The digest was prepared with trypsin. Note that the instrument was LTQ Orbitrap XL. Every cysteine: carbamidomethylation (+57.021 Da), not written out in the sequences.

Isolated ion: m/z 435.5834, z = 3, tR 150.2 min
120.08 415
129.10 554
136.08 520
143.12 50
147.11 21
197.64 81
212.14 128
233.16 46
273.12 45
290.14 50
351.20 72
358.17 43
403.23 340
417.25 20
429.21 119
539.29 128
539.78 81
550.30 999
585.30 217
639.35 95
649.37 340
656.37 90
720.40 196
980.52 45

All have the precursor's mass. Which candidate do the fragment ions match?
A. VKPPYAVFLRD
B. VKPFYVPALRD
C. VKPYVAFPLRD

Selected: A, VKPPYAVFLRD. The b and y ion matches total 8 for A, 4 for B and 4 for C.

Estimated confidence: 0.99
What each peak is:
120.08,imm(F)
136.08,imm(Y)
273.12,y2-NH3
290.14,y2
358.17,int PPY
403.23,y3
429.21,int PPYA
539.29,y9++
550.30,y4
639.35,b6-NH3
649.37,y5
656.37,b6
720.40,y6
980.52,y8